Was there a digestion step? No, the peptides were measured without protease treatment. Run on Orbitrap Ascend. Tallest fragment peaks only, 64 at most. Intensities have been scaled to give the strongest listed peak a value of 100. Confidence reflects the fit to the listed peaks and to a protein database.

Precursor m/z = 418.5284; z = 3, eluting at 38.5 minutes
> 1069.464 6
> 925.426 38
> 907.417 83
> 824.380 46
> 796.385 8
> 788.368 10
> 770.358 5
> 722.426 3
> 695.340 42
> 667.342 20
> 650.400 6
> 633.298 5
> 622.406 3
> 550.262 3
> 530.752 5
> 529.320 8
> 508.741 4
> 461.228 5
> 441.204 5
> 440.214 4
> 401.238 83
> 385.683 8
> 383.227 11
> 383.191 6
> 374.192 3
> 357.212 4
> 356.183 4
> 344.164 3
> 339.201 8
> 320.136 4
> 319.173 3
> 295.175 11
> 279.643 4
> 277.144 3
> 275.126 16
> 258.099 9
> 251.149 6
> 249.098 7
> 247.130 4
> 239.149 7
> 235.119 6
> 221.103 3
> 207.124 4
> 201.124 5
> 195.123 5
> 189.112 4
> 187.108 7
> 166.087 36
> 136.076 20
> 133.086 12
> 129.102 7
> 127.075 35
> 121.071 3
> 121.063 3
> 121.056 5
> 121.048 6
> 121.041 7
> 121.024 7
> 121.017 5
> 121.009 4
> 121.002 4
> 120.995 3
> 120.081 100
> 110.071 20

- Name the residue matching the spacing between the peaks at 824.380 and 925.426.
  Observed 101.046, residue mass 101.048, matched to threonine (T).

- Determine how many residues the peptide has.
  A total of 10 residues.

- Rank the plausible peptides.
  HHVSPHETYF
How sure: high, 99%

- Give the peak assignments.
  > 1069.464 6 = ?
> 925.426 38 = b8
> 907.417 83 = b8-H2O
> 824.380 46 = b7
> 796.385 8 = a7
> 788.368 10 = ?
> 770.358 5 = ?
> 722.426 3 = ?
> 695.340 42 = b6
> 667.342 20 = a6
> 650.400 6 = ?
> 633.298 5 = ?
> 622.406 3 = ?
> 550.262 3 = ?
> 530.752 5 = ?
> 529.320 8 = ?
> 508.741 4 = ?
> 461.228 5 = b4
> 441.204 5 = ?
> 440.214 4 = ?
> 401.238 83 = ?
> 385.683 8 = ?
> 383.227 11 = ?
> 383.191 6 = ?
> 374.192 3 = b3
> 357.212 4 = ?
> 356.183 4 = b3-H2O
> 344.164 3 = ?
> 339.201 8 = ?
> 320.136 4 = ?
> 319.173 3 = ?
> 295.175 11 = ?
> 279.643 4 = b5++
> 277.144 3 = ?
> 275.126 16 = b2
> 258.099 9 = ?
> 251.149 6 = ?
> 249.098 7 = ?
> 247.130 4 = a2
> 239.149 7 = ?
> 235.119 6 = int. PH
> 221.103 3 = ?
> 207.124 4 = int. PH-CO
> 201.124 5 = ?
> 195.123 5 = ?
> 189.112 4 = ?
> 187.108 7 = int. VS
> 166.087 36 = y1
> 136.076 20 = imm(Y)
> 133.086 12 = ?
> 129.102 7 = ?
> 127.075 35 = ?
> 121.071 3 = ?
> 121.063 3 = ?
> 121.056 5 = ?
> 121.048 6 = ?
> 121.041 7 = ?
> 121.024 7 = ?
> 121.017 5 = ?
> 121.009 4 = ?
> 121.002 4 = ?
> 120.995 3 = ?
> 120.081 100 = imm(F)
> 110.071 20 = imm(H)

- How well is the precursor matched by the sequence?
  Against the calculated m/z of 418.5281, the error is +0.7 ppm.

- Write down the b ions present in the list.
  b2, b3, b4, b5, b6, b7 and b8.